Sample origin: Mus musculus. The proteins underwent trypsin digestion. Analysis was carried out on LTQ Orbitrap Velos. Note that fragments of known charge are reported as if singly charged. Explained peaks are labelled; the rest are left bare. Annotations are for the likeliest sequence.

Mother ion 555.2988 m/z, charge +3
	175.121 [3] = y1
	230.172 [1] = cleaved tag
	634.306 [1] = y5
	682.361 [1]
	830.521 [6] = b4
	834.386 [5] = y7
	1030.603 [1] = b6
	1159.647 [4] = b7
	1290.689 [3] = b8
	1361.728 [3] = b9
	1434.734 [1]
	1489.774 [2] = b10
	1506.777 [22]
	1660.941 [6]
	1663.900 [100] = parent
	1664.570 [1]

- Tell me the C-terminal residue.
  Arginine (R).

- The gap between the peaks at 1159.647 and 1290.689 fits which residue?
  Peak-to-peak difference 131.042; matches methionine (M), residue mass 131.040.

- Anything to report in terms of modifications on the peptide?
  Yes. Modification list: a TMT 6/10/11-plex tag on the N-terminus and a TMT 6/10/11-plex tag on K2.

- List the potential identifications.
  [TMT6plex]-AK[TMT6plex]GDAEEMAQR
Certainty: 0.99

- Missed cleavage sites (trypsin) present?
  Total missed: 1 (after K2).